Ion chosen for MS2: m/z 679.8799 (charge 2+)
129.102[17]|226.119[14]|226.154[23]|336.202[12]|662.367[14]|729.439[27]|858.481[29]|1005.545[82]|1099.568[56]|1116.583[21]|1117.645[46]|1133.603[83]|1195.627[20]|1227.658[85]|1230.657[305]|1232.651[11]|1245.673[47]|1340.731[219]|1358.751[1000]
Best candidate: KPQFEGRAGQKL (confidence 99%)
Modifications: none | Formula: C60H99N19O17 | Calculated mass: 1357.7466 Da | Precursor error: -1.0 ppm | From protein: Nucleolar protein 8 (NOL8, Q76FK4) | Location: 855-866 | Precursor neutral mass: 1357.745 Da | Order taken from the database: G6-Q10
Ions assigned: b2 at 226.15; b3-H2O at 336.20; y7 at 729.44; y8 at 858.48; y9 at 1005.55; b10 at 1099.57; y10-NH3 at 1116.58; y10 at 1133.60; b11 at 1227.66; y11 at 1230.66; p at 1358.75

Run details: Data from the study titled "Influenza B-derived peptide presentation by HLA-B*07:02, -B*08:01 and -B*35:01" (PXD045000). organism=Homo sapiens. Experimental condition: strain: C1R.B*07:02; material: B-lymphoblastoid cells; genotype: transfected with HLA-B*07:02; treatment: uninfected; extract: HLA class I peptides immunopurified with W6/32 antibody; fraction: pool 1. Digestion: none; peptides measured without protease treatment. The experiment used Q Exactive as its mass spectrometer.